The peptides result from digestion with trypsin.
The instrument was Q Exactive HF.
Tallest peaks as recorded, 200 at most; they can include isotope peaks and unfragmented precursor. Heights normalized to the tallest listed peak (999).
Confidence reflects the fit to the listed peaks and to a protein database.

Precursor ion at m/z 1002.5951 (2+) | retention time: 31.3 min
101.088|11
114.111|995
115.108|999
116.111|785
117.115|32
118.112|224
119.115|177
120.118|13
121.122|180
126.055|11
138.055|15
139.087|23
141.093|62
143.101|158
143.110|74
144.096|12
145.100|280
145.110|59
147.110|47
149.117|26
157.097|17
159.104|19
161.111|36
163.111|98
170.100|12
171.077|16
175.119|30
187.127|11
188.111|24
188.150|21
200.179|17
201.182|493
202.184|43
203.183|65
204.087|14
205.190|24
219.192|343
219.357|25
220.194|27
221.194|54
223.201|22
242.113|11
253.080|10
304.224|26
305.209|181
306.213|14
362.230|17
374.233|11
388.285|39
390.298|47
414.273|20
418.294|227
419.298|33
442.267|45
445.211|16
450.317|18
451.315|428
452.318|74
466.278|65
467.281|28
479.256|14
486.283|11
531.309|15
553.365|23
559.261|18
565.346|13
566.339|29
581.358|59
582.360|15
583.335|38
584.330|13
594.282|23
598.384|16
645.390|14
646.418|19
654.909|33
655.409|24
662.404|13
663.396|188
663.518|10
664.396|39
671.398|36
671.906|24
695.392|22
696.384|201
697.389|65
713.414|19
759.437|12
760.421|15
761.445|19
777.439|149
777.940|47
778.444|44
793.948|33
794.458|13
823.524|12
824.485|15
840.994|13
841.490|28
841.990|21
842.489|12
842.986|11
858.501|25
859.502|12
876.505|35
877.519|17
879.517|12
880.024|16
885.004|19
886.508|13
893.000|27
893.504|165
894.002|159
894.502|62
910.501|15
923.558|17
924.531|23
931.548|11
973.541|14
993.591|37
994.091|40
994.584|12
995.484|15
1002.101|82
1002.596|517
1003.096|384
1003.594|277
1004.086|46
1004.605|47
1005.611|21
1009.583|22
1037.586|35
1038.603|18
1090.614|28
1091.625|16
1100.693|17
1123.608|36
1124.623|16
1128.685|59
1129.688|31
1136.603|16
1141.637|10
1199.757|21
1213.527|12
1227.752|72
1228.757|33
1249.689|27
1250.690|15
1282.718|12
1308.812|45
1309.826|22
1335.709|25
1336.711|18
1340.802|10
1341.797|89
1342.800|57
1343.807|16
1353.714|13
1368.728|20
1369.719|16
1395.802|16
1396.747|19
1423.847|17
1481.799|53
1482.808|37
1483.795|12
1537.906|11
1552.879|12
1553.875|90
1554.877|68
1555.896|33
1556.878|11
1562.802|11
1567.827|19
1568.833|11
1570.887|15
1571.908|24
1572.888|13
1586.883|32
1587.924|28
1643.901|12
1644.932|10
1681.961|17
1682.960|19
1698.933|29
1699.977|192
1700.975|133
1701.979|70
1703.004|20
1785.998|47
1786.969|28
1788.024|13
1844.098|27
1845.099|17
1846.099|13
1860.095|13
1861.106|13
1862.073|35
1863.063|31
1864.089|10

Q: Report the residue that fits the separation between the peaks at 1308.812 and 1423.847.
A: Spacing 115.035 -> aspartate (D), residue mass 115.027.

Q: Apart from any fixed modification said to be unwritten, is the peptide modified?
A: Yes, list an iTRAQ 8-plex tag on the N-terminus, an iTRAQ 8-plex tag on K4 and an iTRAQ 8-plex tag on K9.

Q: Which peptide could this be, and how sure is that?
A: (itraq8)-LYDK(itraq8)VNPDK(itraq8) (prob. 99%)

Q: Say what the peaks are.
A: tag reporter = 115.108, tag reporter = 114.111, tag reporter = 116.111, p(2+) = 1002.596, y1 = 451.315, p(2+)+i = 1003.096, p(2+)+2i = 1003.594, b1 = 418.294, tag reporter = 118.112, b3 = 696.384, y3 = 663.396, tag ion = 305.209, tag reporter = 121.122, tag reporter = 119.115, y4 = 777.439, b8 = 1553.875, b6 = 1341.797, y1+i = 452.318, b5 = 1227.752, b8+i = 1554.877, b3+i = 697.389, b2 = 581.358, b4 = 1128.685, b6+i = 1342.800, a1 = 390.298, y6 = 1308.812, y4+i = 778.444, p-H2O(2+)+i = 994.091, y3+i = 664.396, p-H2O(2+) = 993.591, b6(2+) = 671.398, y5 = 876.505, b1+i = 419.298, b5+i = 1228.757, y6(2+) = 654.909, y8(2+) = 793.948, y8 = 1586.883, tag reporter = 117.115, b4+i = 1129.688, y2 = 566.339, y5-H2O = 858.501, b6(2+)+i = 671.906, y6(2+)+i = 655.409, a2 = 553.365, y6+i = 1309.826, a5 = 1199.757, int DK(itraq8)VN = 761.445, int K(itraq8)VN = 646.418, a4 = 1100.693, y7 = 1423.847, b6+2i = 1343.807, y4-NH3 = 760.421, b2+i = 582.360, tag ion+i = 306.213, y3-H2O = 645.390, b6-H2O(2+) = 662.404, tag reporter = 120.118, y5-H2O+i = 859.502, y4-H2O = 759.437, p-H2O(2+)+2i = 994.584

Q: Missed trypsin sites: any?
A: The number of missed sites is 1: after K4.

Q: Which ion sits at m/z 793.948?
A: At m/z 793.948 the ion is y8(2+), which denotes the last 8 residues (YDKVNPDK), charge 2+.

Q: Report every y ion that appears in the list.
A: y1, y2, y3, y4, y5, y6, y7 and y8.